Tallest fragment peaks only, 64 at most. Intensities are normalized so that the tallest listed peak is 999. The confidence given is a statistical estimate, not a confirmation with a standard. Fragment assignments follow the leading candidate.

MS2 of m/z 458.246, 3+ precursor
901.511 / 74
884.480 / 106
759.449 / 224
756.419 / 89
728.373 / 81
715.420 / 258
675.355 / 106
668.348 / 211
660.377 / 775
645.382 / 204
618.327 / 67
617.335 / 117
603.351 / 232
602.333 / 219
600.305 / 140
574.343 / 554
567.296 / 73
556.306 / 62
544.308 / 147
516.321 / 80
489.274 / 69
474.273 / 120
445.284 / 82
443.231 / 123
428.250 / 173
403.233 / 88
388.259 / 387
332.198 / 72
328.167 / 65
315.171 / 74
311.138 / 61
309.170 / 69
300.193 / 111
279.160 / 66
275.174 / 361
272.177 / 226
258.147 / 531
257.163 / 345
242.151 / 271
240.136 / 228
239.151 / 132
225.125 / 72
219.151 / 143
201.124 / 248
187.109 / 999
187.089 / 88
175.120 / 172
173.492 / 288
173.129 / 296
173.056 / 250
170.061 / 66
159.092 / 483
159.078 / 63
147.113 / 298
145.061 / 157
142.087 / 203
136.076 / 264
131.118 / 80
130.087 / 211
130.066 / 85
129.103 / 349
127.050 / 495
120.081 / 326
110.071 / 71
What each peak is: [(574.34, "y4"), (258.15, "a3"), (159.09, "immonium W"), (388.26, "y3"), (275.17, "y2"), (129.10, "y1-18"), (257.16, "y2-18"), (147.11, "y1"), (173.06, "b2"), (130.09, "y1-17"), (645.38, "y5"), (145.06, "a2"), (544.31, "y8^2+"), (600.31, "b5"), (443.23, "internal K(+58.01)QQ"), (884.48, "y7-17"), (756.42, "y6-17"), (728.37, "b6"), (901.51, "y7"), (279.16, "y4-17^2+"), (328.17, "internal QQA")]
Top hit: GDIK(+58.01)QQAWIQK
P(correct): 0.75
Also possible: none
Measured neutral mass: 1371.716 Da

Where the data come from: Biological source: Homo sapiens. Sample details: material: immortalized podocytes, streptavidin pulldown; treatment: BioID bait Rac1; genotype: nucleotide-free mutant. The digest was prepared with trypsin. Run on Orbitrap Fusion.